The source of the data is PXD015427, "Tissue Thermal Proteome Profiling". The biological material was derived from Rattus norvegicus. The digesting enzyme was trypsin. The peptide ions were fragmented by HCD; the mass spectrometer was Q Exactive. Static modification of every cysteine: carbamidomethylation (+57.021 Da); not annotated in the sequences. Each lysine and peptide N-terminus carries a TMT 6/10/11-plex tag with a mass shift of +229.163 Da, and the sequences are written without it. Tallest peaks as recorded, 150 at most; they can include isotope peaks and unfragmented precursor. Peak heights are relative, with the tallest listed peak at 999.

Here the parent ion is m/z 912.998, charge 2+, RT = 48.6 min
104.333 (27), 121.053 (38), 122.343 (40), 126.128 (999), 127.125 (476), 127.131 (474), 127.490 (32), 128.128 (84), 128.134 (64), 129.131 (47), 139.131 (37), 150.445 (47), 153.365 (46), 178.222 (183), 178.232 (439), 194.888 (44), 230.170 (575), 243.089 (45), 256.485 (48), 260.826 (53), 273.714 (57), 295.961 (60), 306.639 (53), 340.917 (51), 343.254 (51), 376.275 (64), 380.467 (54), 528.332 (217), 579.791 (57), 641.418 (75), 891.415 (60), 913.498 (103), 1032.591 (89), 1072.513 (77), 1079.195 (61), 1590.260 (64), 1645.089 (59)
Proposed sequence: LGQLIYDQCEK
Probability correct: 0.99
Also possible: n/a
Modified residues: only the fixed ones
Molecular formula: C75[13C]8H135N17[15N]2O24S
Theoretical neutral mass: 1823.9857 Da
Explained intensity: 65%
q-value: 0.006
Protein's organism: Rattus norvegicus
Measured neutral mass: 1823.981 Da
Order taken from the database: G2-Q3, I5-D7, Q8-E10
Fragment ions:
ion	m/z
reporter ion	126.128
reporter ion	127.125
reporter ion	127.131
reporter ion	128.128
reporter ion	128.134
reporter ion	129.131
whole tag	230.170
b1	343.254
y1	376.275
b3	528.332
b4	641.418
y5-NH3	891.415
b7	1032.591